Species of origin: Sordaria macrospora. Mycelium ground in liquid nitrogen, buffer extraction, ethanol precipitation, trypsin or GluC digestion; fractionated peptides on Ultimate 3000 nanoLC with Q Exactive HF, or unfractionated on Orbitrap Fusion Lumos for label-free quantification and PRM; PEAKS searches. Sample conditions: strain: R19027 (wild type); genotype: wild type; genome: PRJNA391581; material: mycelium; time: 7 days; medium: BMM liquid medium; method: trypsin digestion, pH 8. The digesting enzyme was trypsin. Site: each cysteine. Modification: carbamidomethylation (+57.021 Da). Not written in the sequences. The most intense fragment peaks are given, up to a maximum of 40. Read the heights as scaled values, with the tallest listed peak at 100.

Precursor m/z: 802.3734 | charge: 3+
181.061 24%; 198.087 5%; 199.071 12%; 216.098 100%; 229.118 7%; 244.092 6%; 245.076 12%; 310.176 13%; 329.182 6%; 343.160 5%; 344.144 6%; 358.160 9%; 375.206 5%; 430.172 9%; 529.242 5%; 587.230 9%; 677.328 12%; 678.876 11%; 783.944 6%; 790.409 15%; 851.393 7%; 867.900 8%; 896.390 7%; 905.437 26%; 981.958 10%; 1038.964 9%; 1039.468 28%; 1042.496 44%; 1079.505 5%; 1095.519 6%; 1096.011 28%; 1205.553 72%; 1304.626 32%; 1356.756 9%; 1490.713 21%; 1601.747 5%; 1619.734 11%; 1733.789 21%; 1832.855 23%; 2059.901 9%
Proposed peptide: SQIDEVNEWVYHDINN(-nh3)GVYK
How sure: outside chance
Also possible: SQIDEVNEWVYHDIN(-nh3)NGVYK [outside chance]
Observed mass: 2404.098 Da
Matched peaks, assuming the first: 216.098: b2, 1205.553: y10, 1042.496: y9, 1304.626: y11, 1039.468: b18-H2O²⁺, 905.437: y8, 1832.855: y15, 1490.713: y12, 1733.789: y14, 790.409: y7, 310.176: y2, 677.328: y6, 199.071: b2-NH3, 245.076: internal-DE, 1619.734: y13, 2059.901: y17-NH3, 358.160: internal-IDE, 1038.964: y17²⁺, 430.172: internal-NEW, 229.118: internal-ID, 344.144: internal-DEV, 244.092: internal-NE, 329.182: b3, 1095.519: y18²⁺, 529.242: internal-VNEW, 198.087: b2-H2O, 343.160: internal-EVN, 1601.747: y13-H2O